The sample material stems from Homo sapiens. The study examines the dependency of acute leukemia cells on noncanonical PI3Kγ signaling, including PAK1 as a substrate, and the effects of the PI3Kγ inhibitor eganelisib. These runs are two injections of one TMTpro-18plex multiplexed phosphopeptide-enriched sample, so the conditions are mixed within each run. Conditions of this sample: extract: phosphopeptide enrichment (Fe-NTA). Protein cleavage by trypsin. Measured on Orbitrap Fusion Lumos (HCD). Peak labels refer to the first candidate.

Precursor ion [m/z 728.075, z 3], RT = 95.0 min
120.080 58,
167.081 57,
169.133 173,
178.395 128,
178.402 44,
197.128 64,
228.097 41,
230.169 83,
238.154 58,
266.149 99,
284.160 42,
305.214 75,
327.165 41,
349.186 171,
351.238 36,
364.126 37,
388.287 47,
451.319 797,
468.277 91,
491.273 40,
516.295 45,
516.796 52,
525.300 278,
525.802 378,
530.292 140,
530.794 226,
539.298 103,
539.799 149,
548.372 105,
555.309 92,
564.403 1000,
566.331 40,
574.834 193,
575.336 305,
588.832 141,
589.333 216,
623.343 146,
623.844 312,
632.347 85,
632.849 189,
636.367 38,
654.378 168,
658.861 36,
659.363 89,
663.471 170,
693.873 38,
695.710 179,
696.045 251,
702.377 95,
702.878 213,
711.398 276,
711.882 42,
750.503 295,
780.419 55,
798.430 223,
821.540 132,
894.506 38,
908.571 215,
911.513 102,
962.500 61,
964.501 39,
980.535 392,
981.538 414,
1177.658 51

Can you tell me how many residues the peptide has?
Residue count: 15.

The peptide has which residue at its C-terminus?
K = lysine.

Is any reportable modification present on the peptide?
The answer is yes: a TMTpro tag on the N-terminus, phosphorylation on S7 and a TMTpro tag on K15.

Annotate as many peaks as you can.
451.319: y1 | 564.403: y2 | 663.471: y3 | 750.503: y4 | 821.540: y5 | 908.571: y6 | 468.277: b1 | 555.309: b2 | 654.378: b3 | 711.398: b4 | 798.430: b5 | 911.513: b6 | 636.367: b3-18 | 780.419: b5-18 | 980.535: b7-98 | 169.133: internal PV-28 | 197.128: internal PV | 266.149: internal PVS-18 | 284.160: internal PVS | 364.126: internal S[+79.9663]PV | 305.214: cleaved tag | 981.538: b7-98 isotope

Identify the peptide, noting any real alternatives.
[+304.2071]-YSVGSLS[+79.9663]PVSASVLK[+304.2071]
Confidence: 0.99